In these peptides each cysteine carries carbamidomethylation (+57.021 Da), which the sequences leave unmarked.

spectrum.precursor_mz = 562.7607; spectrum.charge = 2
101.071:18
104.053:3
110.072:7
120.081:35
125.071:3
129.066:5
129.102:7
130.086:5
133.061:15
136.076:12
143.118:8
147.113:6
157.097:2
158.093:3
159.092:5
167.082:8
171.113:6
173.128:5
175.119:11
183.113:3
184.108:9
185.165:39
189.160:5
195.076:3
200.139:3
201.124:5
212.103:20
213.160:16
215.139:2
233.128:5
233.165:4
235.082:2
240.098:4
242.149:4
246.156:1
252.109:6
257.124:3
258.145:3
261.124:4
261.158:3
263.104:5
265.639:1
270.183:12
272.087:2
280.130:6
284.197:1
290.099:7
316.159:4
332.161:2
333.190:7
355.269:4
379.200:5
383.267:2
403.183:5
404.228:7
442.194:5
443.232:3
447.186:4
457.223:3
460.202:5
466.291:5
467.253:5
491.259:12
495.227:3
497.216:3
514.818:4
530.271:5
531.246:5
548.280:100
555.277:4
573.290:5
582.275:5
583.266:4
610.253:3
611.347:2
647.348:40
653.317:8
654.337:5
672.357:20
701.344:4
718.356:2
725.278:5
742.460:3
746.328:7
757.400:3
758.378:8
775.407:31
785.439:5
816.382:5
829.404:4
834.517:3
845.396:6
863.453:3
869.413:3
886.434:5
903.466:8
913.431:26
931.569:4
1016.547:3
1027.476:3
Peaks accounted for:
  110.072 imm H
  120.081 imm F
  133.061 y1
  136.076 imm Y
  235.082 b2-NH3
  252.109 b2
  263.104 y2-NH3
  280.130 y2
  379.200 y3
  583.266 b5
  746.328 b6
  845.396 b7
ID: NHPSFYVFN
Confidence in the match: possible

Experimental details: A survey of the proteomes of about 100 taxonomically diverse organisms from all kingdoms of life (bacteria, archaea, protists, fungi, plants, animals), measured with one standardized workflow using a microstructured chromatography column. Eukaryotic digests were split into 8 high-pH reversed-phase fractions, while prokaryotes were measured as single runs. The data are used to compare proteome composition across species and to train peptide property prediction. The sample: organism: Gallus gallus; fraction: high-pH fraction 7. Enzyme used for proteolysis: trypsin. Instrument and fragmentation method: Q Exactive, HCD.